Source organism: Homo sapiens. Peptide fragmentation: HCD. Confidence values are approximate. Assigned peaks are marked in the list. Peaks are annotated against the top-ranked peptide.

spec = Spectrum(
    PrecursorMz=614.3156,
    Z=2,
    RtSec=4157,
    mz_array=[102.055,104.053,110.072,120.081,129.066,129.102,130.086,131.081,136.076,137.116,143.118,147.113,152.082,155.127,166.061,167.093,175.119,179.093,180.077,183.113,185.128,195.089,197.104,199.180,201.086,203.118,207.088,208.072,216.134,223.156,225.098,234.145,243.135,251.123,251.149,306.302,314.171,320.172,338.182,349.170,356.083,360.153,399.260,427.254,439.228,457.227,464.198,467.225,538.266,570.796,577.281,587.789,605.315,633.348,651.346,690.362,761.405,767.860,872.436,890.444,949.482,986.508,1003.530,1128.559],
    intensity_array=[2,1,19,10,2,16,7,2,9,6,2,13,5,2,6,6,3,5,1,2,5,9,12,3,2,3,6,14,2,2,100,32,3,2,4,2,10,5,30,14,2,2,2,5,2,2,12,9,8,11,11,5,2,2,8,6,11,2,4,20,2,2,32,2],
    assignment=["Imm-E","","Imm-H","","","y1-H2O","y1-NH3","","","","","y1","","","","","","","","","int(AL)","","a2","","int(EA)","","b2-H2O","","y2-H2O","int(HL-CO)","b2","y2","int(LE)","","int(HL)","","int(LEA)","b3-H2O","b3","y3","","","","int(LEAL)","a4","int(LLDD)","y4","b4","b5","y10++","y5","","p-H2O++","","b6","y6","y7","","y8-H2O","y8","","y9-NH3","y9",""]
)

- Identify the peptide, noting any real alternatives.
    SHLEALLDDSK | 99%

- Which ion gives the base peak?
  m/z: 225.098 | Ion: b2 | Description: the first 2 residues (SH), charge 1+

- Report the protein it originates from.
  Ubiquitin thioesterase OTUB1 (OTUB1, Q96FW1), residues 99 to 109.